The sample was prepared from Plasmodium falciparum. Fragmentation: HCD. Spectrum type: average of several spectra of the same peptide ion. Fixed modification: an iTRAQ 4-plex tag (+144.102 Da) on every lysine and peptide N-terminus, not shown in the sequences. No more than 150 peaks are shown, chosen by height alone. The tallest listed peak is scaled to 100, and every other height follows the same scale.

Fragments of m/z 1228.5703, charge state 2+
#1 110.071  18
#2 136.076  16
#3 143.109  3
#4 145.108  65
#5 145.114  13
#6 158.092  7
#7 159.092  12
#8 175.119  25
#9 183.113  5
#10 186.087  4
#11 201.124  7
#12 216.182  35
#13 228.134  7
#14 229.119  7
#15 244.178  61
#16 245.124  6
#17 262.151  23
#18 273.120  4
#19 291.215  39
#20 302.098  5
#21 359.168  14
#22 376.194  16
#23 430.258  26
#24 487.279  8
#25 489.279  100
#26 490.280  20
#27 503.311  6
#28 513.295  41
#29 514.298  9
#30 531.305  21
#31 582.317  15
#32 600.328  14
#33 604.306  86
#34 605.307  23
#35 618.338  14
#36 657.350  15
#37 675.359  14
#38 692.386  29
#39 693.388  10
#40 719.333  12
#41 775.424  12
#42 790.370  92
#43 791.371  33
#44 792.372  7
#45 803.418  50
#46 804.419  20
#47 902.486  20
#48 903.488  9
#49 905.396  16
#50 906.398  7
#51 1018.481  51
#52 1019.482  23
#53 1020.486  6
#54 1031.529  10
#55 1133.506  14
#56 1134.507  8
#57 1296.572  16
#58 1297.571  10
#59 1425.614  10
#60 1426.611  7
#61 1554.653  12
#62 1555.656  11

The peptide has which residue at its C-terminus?
Arginine, symbol R.

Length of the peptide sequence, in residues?
20 amino acid residues.

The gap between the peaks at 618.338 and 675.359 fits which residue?
Gap 57.021: glycine (G), residue mass 57.021.

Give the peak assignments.
175.119  y1
262.151  y2
376.194  y3
489.279  y4
604.306  y5
719.333  y6
790.370  y7
905.396  y8
1018.481  y9
1133.506  y10
1296.572  y11
1425.614  y12
1554.653  y13
244.178  b1
430.258  b2
531.305  b3
618.338  b4
675.359  b5
803.418  b6
902.486  b7
1031.529  b8
158.092  y1-NH3
245.124  y2-NH3
359.168  y3-NH3
513.295  b3-H2O
600.328  b4-H2O
657.350  b5-H2O
216.182  a1
503.311  a3
775.424  a6
186.087  internal-GQ
201.124  internal-VE-CO
228.134  internal-QV
229.119  internal-VE
273.120  internal-SGQ
302.098  internal-DAD
136.076  Imm-Y
159.092  Imm-W
145.108  tag ion
490.280  y4 isotope
514.298  b3-H2O isotope
605.307  y5 isotope
791.371  y7 isotope
792.372  y7 2nd isotope
804.419  b6 isotope
903.488  b7 isotope
906.398  y8 isotope
1019.482  y9 isotope
1020.486  y9 2nd isotope
1134.507  y10 isotope
1297.571  y11 isotope
1426.611  y12 isotope
1555.656  y13 isotope

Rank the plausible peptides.
VWTSGQVEEYDLDADDINSR [0.99]

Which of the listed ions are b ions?
b1, b2, b3, b4, b5, b6, b7 and b8.